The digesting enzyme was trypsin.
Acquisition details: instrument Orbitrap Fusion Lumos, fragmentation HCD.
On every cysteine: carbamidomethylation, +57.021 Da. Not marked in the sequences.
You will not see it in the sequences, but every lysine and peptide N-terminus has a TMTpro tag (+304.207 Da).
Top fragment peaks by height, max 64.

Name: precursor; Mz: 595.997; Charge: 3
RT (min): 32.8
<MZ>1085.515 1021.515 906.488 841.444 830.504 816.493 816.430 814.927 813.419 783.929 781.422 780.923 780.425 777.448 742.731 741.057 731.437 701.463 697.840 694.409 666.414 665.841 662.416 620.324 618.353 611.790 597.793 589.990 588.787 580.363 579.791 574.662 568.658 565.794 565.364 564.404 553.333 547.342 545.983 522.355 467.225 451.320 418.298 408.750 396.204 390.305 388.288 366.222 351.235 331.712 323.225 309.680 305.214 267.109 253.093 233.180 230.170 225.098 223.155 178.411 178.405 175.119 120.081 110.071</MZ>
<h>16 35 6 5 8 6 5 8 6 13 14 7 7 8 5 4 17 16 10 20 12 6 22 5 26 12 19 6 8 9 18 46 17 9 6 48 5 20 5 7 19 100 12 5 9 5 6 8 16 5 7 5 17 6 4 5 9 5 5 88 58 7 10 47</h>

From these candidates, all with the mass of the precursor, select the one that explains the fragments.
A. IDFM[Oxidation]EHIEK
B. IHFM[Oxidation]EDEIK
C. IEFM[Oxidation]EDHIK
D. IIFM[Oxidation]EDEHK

IEFM[Oxidation]EDHIK, candidate C.

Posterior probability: 99%
Peaks accounted for: y1 451.320, y2 564.404, y3 701.463, y3^2+ 351.235, y4 816.493, y4^2+ 408.750, y7^2+ 620.324, b1 418.298, b2 547.342, b3 694.409, b4 841.444, b6 1085.515, b7^2+ 611.790, b4-CH4SO 777.448, b5-CH4SO 906.488, b6-CH4SO 1021.515, a1 390.305, a3 666.414, parent-CH4SO^3+ 574.662, parent-H2O^3+ 589.990, imm. H 110.071, imm. F 120.081, whole tag 305.214